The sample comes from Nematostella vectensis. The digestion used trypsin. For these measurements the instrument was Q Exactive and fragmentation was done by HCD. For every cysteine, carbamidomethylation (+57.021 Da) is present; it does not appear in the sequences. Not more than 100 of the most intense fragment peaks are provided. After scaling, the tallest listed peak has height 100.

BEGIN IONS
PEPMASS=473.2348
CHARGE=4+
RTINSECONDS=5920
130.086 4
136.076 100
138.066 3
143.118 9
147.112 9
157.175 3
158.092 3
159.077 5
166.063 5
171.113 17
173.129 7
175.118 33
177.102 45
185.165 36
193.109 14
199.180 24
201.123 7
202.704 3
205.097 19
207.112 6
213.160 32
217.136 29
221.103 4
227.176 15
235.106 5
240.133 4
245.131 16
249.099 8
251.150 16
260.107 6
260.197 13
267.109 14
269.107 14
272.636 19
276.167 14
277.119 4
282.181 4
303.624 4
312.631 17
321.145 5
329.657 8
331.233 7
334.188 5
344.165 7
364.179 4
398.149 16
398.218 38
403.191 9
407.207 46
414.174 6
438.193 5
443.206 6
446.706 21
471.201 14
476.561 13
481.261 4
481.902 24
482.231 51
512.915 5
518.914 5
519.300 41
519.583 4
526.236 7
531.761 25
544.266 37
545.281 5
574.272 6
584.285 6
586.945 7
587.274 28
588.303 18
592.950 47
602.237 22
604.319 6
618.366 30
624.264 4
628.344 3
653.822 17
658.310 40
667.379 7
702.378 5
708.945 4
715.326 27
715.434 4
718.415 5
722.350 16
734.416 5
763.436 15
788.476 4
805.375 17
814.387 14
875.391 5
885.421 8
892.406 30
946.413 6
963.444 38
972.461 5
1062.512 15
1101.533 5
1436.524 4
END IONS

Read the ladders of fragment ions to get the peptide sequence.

Precursor: m/z 473.2348; charge: 4+; neutral mass: 1888.910 Da.

y series, C-terminal residue first, counted from water plus a proton (19.018):
y1 175.118: +156.100 = R
y2 276.167: +101.049 = T
y3 407.207: +131.040 = M
y4 544.266: +137.059 = H
y5 658.310: +114.044 = N
y6 805.375: +147.065 = F
y7 892.406: +87.031 = S
y8 963.444: +71.038 = A
y9 1062.512: +99.068 = V
Last y ion to MH+: 827.41 = a gap, left open

b series, N-terminal end first, starting from the mass of a proton (1.007):
b2 171.113: +170.106 = tentatively A + V, or G + L/I, order unknown
b 584.285: +413.172 = a gap, left open
b 715.326: +131.041 = M

Between the cleavages of b 715.326 and y 1062.512, by the precursor mass: 113.09 = L/I

What the steps support is [170.106 Da][413.172 Da]MLVASFNHMTR; they leave the rest open. L = Leu or Ile.

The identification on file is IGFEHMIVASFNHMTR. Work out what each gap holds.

Gap 170.106 -> IG (170.106)
Gap 413.172 -> FEH (413.170)
The peptide's calculated mass is 1888.908 Da.

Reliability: confident, 99%
Peaks accounted for: 482.231: y8++, 592.950: y15+++, 407.207: y3, 177.102: int(GF-CO), 658.310: y5, 963.444: y8, 544.266: y4, 185.165: int(IV-CO), 175.118: y1, 213.160: int(IV), 892.406: y7, 217.136: int(MI-CO), 715.326: b6, 531.761: y9++, 481.902: y12+++, 446.706: y7++, 205.097: int(GF), 272.636: y4++, 588.303: y10++, 805.375: y6, 653.822: y11++, 171.113: b2, 722.350: y12++, 398.149: int(EHM), 245.131: int(MI), 1062.512: y9, 269.107: int(HM), 267.109: int(EH), 276.167: y2, 471.201: int(GFEH), 403.191: y6++, 143.118: a2, 329.657: y5++, 249.099: int(EH-H2O), 207.112: int(SF-CO), 584.285: b5, 946.413: y8-NH3, 414.174: int(FEH), 159.077: int(AS), 875.391: y7-NH3, 235.106: int(SF), 438.193: y7-NH3++, 321.145: y5-NH3++, 481.261: int(HMIV), 277.119: int(FE), 158.092: y1-NH3